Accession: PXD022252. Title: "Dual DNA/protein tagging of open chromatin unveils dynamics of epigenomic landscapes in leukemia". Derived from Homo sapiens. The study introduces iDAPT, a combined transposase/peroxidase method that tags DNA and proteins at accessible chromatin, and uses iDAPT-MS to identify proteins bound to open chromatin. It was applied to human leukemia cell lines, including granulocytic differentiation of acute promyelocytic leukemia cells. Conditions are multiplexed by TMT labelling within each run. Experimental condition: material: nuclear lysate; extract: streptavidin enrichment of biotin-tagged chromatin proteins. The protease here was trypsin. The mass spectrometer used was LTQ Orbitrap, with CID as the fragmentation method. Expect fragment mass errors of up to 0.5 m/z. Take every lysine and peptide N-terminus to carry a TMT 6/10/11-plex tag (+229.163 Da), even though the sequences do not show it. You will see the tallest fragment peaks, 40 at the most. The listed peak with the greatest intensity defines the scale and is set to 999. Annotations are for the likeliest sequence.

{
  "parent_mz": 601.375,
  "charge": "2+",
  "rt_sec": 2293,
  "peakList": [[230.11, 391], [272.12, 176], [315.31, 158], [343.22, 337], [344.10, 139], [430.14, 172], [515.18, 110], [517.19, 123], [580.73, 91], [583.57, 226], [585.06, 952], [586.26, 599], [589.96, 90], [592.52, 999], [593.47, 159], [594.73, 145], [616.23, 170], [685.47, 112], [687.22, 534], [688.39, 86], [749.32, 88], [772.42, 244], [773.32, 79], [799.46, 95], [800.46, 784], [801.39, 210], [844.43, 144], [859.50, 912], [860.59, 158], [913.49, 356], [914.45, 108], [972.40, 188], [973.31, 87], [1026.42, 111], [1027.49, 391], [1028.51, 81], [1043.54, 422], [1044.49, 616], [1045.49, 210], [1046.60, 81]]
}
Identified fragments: 515.18 is y(4); 586.26 is y(5); 685.47 is y(6); 772.42 is y(7); 859.50 is y(8); 517.19 is b(3); 616.23 is b(4); 687.22 is b(5); 800.46 is b(6); 913.49 is b(7); 1027.49 is b(8); 272.12 is y(2)-NH3; 315.31 is a(1); 343.22 is b(1) or y(6) 2+; 430.14 is b(2) or y(8) 2+; 592.52 is prec-H2O 2+; 688.39 is b(5) M+1; 773.32 is y(7) M+1; 801.39 is b(6) M+1; 860.59 is y(8) M+1; 914.45 is b(7) M+1; 1028.51 is b(8) M+1
Putative peptide: LSSVALINR
P(correct): 0.99
Modifications: only the fixed ones
Molecular formula: C50[13C]4H97N14[15N]O15
Intensity explained: 62%
Cleavages seen: 8 of 8
Source protein: Ras GTPase-activating-like protein IQGAP1 (IQGAP1, P46940)
Position in protein: 457-465
Termini: one end was not made by the enzyme